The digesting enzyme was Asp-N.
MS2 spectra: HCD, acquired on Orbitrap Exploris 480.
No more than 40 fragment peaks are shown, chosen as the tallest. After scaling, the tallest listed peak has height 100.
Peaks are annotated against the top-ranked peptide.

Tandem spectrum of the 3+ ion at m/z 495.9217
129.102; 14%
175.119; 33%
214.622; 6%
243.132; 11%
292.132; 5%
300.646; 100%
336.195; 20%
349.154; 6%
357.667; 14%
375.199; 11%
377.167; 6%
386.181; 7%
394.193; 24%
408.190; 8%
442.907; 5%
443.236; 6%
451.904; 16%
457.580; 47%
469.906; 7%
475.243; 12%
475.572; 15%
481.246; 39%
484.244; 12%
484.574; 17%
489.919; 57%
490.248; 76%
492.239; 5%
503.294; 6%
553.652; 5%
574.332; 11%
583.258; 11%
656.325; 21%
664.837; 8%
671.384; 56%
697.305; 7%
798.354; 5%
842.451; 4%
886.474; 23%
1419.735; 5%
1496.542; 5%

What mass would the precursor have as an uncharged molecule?
1484.743 Da, the result of (m/z minus 1.00728) times 3.

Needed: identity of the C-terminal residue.
That is arginine (R).

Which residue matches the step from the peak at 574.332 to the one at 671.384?
The difference is 97.052, which corresponds to proline (P), residue mass 97.053.

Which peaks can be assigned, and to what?
  175.119 y1
  214.622 b3²⁺
  243.132 b4²⁺
  292.132 b5-NH3²⁺
  300.646 b5²⁺
  336.195 y6²⁺
  349.154 b6-NH3²⁺
  357.667 b6²⁺
  375.199 y3
  408.190 b7²⁺
  457.580 y12³⁺
  489.919 p-H2O³⁺
  490.248 p-NH3³⁺
  492.239 b9²⁺
  503.294 y4
  574.332 y5
  583.258 b5-NH3
  656.325 b12²⁺
  671.384 y6
  697.305 b6-NH3
  798.354 b7-NH3
  886.474 y8

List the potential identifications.
DRRGDNTPAKAER (prob. 99%)